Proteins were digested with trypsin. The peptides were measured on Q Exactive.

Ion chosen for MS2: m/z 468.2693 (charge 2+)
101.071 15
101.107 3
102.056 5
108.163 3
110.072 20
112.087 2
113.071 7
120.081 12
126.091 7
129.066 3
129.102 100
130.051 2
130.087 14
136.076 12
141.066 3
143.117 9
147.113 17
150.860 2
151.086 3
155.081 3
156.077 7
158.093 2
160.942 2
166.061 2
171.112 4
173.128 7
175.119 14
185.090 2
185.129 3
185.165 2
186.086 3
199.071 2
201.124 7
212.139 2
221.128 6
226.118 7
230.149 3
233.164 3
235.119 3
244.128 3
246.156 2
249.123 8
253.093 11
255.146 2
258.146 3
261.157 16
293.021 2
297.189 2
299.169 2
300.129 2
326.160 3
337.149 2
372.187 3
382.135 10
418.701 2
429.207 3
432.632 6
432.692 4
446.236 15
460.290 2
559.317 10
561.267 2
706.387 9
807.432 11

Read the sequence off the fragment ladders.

With m/z 468.2693 and charge 2+, the precursor has a neutral mass of 934.524 Da.

y series, reading in from the C-terminus, initial value water plus a proton (19.018):
y1 147.113: +128.095 = K
y2 261.157: +114.044 = N
y4 446.236: +185.079 = a gap consistent with A + N, or G + Q
y5 559.317: +113.081 = L/I
y6 706.387: +147.070 = F
y7 807.432: +101.045 = T
Last y -> MH+ (whole peptide): 128.10 = K

What the steps support is KTFL{185.079}NK; they leave the rest open. Mass does not tell L from I, so L stands for either.

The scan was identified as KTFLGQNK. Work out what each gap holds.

- GQ: calculated 185.080, observed 185.079
Whole peptide: calculated 934.524 Da, measured 934.524.

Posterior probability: 99%
Assigned peaks: 101.071 -> Imm-Q; 101.107 -> a1; 120.081 -> Imm-F; 129.102 -> y1-H2O; 130.087 -> y1-NH3; 147.113 -> y1; 212.139 -> b2-H2O; 230.149 -> b2; 244.128 -> y2-NH3; 261.157 -> y2; 299.169 -> internal LGQ; 300.129 -> internal GQN; 372.187 -> y3-NH3; 429.207 -> y4-NH3; 446.236 -> y4; 559.317 -> y5; 706.387 -> y6; 807.432 -> y7